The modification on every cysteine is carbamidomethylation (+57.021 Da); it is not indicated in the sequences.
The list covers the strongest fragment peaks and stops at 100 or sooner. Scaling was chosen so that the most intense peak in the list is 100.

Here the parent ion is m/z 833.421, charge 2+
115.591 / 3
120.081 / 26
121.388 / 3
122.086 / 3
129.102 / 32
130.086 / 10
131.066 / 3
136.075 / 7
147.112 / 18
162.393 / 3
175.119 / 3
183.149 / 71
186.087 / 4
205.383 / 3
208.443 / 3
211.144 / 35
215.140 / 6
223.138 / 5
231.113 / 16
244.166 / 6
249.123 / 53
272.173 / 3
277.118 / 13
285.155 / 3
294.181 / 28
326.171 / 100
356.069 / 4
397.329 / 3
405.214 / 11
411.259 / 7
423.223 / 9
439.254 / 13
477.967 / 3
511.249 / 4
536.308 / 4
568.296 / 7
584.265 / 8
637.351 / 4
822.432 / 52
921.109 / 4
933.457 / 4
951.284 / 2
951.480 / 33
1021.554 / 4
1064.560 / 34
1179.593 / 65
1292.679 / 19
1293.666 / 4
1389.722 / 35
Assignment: EFPLDLEGQTIEFK (0.99)
PTMs: none
Chemical formula: C77H116N16O25
Intensity explained: 87%
Taxon: Nitrososphaera viennensis
Residues the ladder does not order: E1-F2, G8-Q9
Fragment matches: 147.112 = y(1), 294.181 = y(2), 423.223 = y(3), 536.308 = y(4), 637.351 = y(5), 822.432 = y(7), 951.480 = y(8), 1064.560 = y(9), 1179.593 = y(10), 1292.679 = y(11), 1389.722 = y(12), 277.118 = b(2), 129.102 = y(1)-H2O, 130.086 = y(1)-NH3, 405.214 = y(3)-H2O, 933.457 = y(8)-H2O, 584.265 = b(5)-H2O, 249.123 = a(2), 183.149 = int. PL-CO, 186.087 = int. GQ, 211.144 = int. PL, 215.140 = int. TI, 326.171 = int. PLD, 439.254 = int. PLDL, 568.296 = int. PLDLE, 120.081 = Imm-F

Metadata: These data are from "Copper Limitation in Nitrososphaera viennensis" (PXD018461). The sample is from Nitrososphaera viennensis EN76. Sample conditions: strain: EN76; material: cells; treatment: copper limitation (TETA chelator); time: 13 days; extract: TRIzol protein extract. The peptides result from digestion with trypsin. Acquired on Q Exactive Plus. Note that fragments of known charge are reported as if singly charged.